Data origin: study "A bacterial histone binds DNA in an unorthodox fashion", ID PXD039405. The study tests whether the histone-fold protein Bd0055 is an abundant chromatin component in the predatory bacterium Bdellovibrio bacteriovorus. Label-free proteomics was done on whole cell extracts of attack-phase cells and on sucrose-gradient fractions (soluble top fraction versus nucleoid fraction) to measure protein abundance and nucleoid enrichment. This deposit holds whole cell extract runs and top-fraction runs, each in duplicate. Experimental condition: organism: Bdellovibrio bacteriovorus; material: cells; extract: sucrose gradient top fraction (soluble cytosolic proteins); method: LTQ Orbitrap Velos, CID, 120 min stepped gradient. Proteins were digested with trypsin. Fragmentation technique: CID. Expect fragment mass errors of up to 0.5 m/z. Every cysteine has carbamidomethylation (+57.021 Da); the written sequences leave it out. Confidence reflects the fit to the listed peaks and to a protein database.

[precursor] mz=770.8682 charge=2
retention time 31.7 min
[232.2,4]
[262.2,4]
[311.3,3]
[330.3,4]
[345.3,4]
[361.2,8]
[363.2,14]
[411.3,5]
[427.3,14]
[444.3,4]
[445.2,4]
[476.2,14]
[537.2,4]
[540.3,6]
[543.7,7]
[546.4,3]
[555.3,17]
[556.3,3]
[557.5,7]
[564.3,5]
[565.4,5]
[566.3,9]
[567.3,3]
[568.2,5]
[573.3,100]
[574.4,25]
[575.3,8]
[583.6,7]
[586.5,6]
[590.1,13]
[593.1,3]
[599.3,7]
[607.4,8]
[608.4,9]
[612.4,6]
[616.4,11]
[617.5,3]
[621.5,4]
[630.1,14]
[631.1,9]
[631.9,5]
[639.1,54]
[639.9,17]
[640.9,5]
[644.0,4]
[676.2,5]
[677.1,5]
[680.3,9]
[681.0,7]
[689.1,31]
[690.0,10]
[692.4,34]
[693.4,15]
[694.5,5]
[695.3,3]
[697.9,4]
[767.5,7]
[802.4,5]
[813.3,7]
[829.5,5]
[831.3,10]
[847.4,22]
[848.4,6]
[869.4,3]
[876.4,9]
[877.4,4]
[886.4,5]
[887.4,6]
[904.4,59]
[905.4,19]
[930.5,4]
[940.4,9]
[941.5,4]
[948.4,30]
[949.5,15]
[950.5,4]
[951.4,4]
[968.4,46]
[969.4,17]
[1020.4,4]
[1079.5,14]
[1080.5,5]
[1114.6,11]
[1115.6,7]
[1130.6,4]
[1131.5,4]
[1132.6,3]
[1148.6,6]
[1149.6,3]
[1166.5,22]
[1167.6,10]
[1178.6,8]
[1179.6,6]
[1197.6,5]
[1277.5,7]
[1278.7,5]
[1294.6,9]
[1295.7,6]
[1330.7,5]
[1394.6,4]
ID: VM(ox)QSMTHHPLTDK (prob. 0.99)
Mods: oxidation on M2; Error: +2.9 ppm; Source protein: Probable transaldolase (tal, Q6MRM6); Location: 188-200; Precursor neutral mass: 1539.722 Da
Fragment ions: y5 (573.3), b8 (968.4), y6-H2O (692.4), y8 (948.4), y5 iso1 (574.4), y7 (847.4), y10 (1166.5), b8 iso1 (969.4), y5-H2O (555.3), y8 iso1 (949.5), y6-H2O iso1 (693.4), y4 (476.2), y3 (363.2), y9 (1079.5), y10 iso1 (1167.6), b7 (831.3), a8 (940.4), y11 (1294.6), b10 (1178.6), y11-NH3 (1277.5), b7-H2O (813.3), y9++ (540.3), y11 iso1 (1295.7), y7 iso1 (848.4), b10 iso1 (1179.6), y10-H2O (1148.6), y9 iso1 (1080.5), y11-NH3 iso1 (1278.7), y7-H2O (829.5), b6-NH3 (677.1), b8-NH3 (951.4), y2 (262.2), b4-NH3 (445.2), y8-H2O (930.5), b12 (1394.6), b4-H2O (444.3)